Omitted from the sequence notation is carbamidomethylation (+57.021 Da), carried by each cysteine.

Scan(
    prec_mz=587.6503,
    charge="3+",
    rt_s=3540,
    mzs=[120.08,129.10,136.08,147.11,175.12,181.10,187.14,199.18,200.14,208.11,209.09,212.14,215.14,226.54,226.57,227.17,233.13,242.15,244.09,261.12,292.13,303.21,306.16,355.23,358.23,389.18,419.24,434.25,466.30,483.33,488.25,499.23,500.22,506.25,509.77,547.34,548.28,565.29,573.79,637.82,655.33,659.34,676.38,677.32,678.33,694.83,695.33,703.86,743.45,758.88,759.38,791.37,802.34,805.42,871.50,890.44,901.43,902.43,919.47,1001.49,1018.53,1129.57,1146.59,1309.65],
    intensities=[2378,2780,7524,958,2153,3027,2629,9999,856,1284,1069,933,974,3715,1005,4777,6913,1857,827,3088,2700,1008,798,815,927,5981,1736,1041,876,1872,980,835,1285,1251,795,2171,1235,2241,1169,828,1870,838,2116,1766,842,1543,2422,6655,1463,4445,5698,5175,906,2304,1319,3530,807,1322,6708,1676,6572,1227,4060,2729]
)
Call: LLQPYQVNEELMRK (confidence 99%)
Mods: none; Chemical formula: C78H129N21O23S; Theoretical neutral mass: 1759.9291 Da; Mass error: -0.0 ppm; Neutral mass: 1759.929 Da; Order not fixed by the main ion series: none
Fragment assignments: y1 (147.11), y2 (303.21), y3 (434.25), y4 (547.34), y5 (676.38), y6 (805.42), y7 (919.47), y8 (1018.53), y8^2+ (509.77), y9 (1146.59), y9^2+ (573.79), y10 (1309.65), y10^2+ (655.33), y11^2+ (703.86), b2 (227.17), b3 (355.23), y1-H2O (129.10), y7-NH3 (902.43), y9-NH3 (1129.57), y9-NH3^2+ (565.29), y11-NH3^2+ (695.33), y12-H2O^2+ (758.88), y12-NH3^2+ (759.38), a2 (199.18), internal-PY-CO (233.13), internal-LQ (242.15), internal-NE (244.09), internal-PY (261.12), internal-YQ (292.13), internal-QPY (389.18), immonium Y (136.08)

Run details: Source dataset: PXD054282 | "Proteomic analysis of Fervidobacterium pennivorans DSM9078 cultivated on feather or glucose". Source organism: Fervidobacterium pennivorans DSM 9078. Proteins were subjected to digestion with trypsin. MS used: Orbitrap Exploris 480.